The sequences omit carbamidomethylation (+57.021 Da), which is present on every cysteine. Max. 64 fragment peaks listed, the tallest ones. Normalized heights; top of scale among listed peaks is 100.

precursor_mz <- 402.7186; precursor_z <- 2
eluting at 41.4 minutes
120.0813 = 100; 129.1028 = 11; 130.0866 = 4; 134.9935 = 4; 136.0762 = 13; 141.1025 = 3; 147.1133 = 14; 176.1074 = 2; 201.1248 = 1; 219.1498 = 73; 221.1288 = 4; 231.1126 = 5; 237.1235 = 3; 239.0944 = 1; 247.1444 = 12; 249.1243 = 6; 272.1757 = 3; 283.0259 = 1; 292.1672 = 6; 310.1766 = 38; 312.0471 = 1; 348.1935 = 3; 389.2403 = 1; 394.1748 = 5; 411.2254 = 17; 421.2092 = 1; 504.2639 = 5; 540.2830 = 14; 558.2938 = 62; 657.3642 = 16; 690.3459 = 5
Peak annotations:
147.11 → y1 +K
310.18 → y2 +Y
411.23 → y3 +T
558.29 → y4 +F
657.36 → y5 +V
247.14 → b2 +FV
129.10 → y1-H2O
130.09 → y1-NH3
292.17 → y2-H2O
540.28 → y4-H2O
219.15 → a2
221.13 → internal-FT-CO
231.11 → internal-FT-H2O
249.12 → internal-FT
348.19 → internal-VFT
120.08 → immonium F
136.08 → immonium Y
Candidates:
* FVFTYK | very strong
Monoisotopic mass: 803.4218 Da
Error: +1.1 ppm
Protein match: Peroxisomal membrane protein 4 (PXMP4, Q9Y6I8)
Protein positions: 81-86
Neutral mass: 803.423 Da
Residues whose order the peaks leave open: none

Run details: Species sampled: Homo sapiens. Peptides were generated by digestion with trypsin. Fragment ions were generated by HCD.